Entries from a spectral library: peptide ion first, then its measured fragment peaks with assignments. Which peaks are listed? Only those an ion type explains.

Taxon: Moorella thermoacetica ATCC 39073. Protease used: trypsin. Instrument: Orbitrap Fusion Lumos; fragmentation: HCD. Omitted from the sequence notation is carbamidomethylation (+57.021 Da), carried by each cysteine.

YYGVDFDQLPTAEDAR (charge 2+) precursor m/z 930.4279
136.076 <40%> <Imm-Y> / 158.092 <5%> <y1-NH3> / 175.119 <17%> <y1> / 246.156 <45%> <y2>
272.123 <8%> <internal GVD> / 299.139 <48%> <a2> / 327.134 <23%> <b2> / 339.203 <13%> <internal QLP>
361.185 <8%> <y3> / 384.156 <29%> <b3> / 435.189 <6%> <internal YGVD> / 662.308 <5%> <y6>
742.337 <7%> <y7-NH3> / 759.364 <100%> <y7> / 872.447 <26%> <y8> / 983.480 <13%> <y9-NH3>
1000.506 <25%> <y9> / 1115.528 <25%> <y10> / 1262.603 <27%> <y11> / 1377.625 <40%> <y12>
1533.714 <20%> <y14>
Estimated probability: 99%

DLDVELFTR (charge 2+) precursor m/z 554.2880
120.081 <76%> <Imm-F> / 175.119 <38%> <y1> / 201.123 <100%> <a2> / 229.118 <34%> <b2>
344.145 <35%> <b3> / 536.315 <25%> <y4> / 545.280 <26%> <precursor-H2O++> / 665.363 <55%> <y5>
764.431 <37%> <y6> / 879.458 <83%> <y7>
Estimated probability: 99%

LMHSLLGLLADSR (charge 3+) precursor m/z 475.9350
110.072 <22%> <Imm-H> / 158.092 <15%> <y1-NH3> / 175.119 <81%> <y1> / 262.151 <100%> <y2>
377.176 <25%> <y3> / 448.215 <74%> <y4> / 469.225 <14%> <b4> / 561.301 <62%> <y5>
582.309 <19%> <b5> / 731.407 <17%> <y7> / 752.415 <60%> <b7> / 865.502 <22%> <b8>
Estimated probability: 99%

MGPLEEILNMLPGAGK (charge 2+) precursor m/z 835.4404
129.103 <6%> <y1-H2O> / 147.114 <4%> <y1> / 204.134 <9%> <y2> / 226.119 <6%> <internal PGA>
268.167 <7%> <internal GPL> / 275.171 <5%> <y3> / 283.143 <4%> <internal PGAG> / 286.120 <17%> <b3>
332.194 <6%> <y4> / 340.187 <9%> <internal PLE> / 397.211 <5%> <internal GPLE> / 429.246 <100%> <y5>
469.233 <9%> <internal PLEE> / 542.333 <11%> <y6> / 657.296 <5%> <b6> / 673.377 <6%> <y7>
770.371 <6%> <b7> / 787.412 <16%> <y8> / 900.497 <20%> <y9> / 1013.587 <10%> <y10>
1128.549 <5%> <b10> / 1142.629 <14%> <y11> / 1271.673 <12%> <y12>
Estimated probability: 99%

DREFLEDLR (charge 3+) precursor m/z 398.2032
120.081 <23%> <Imm-F> / 158.093 <11%> <y1-NH3> / 175.119 <43%> <y1> / 255.107 <8%> <b2-NH3>
271.176 <7%> <y2-NH3> / 272.135 <10%> <b2> / 288.203 <100%> <y2> / 373.183 <13%> <a3>
401.178 <42%> <b3> / 403.230 <33%> <y3> / 514.262 <19%> <y4-H2O> / 520.252 <43%> <a4>
532.274 <40%> <y4> / 548.247 <81%> <b4> / 661.331 <15%> <b5>
Estimated probability: 99%